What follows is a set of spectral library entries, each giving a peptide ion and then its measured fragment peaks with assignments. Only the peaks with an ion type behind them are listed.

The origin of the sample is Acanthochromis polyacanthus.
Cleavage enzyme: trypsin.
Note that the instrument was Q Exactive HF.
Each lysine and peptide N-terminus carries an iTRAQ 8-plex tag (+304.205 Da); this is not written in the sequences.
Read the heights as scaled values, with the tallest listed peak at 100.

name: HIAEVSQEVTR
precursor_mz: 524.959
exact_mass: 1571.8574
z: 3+
msms:
  101.072: 7  # Q immonium
  102.055: 7  # E immonium
  110.072: 100  # H immonium
  157.133: 4  # int. IA-CO
  158.093: 7  # y1-NH3
  175.119: 32  # y1
  183.112: 3  # int. VT-H2O
  185.128: 13  # int. IA
  201.087: 11  # int. AE
  201.122: 3  # int. VT
  216.097: 8  # int. SQ
  221.638: 12  # b1++
  258.108: 2  # int. QE
  259.140: 9  # y2-NH3
  276.167: 6  # y2
  345.140: 8  # int. SQE
  375.233: 12  # y3
  414.275: 21  # a1
  442.269: 92  # b1
  504.279: 4  # y4
  555.355: 3  # b2
  615.306: 3  # y5-NH3
  626.395: 2  # b3
  632.342: 11  # y5
  719.368: 34  # y6
  755.428: 8  # b4
  818.437: 19  # y7
  929.463: 2  # y8-H2O
  930.468: 3  # y8-NH3
  947.481: 14  # y8
  1018.513: 25  # y9
Posterior probability: 99%

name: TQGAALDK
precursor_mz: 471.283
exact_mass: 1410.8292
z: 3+
msms:
  101.072: 20  # Q immonium
  305.210: 39  # intact tag
  406.258: 21  # b1
  451.317: 100  # y1
  534.320: 15  # b2
  548.337: 16  # y2-H2O
  566.344: 82  # y2
  573.324: 8  # b3-H2O
  591.339: 92  # b3
  634.380: 22  # a4
  662.375: 63  # b4
  679.429: 21  # y3
  733.413: 57  # b5
Posterior probability: 99%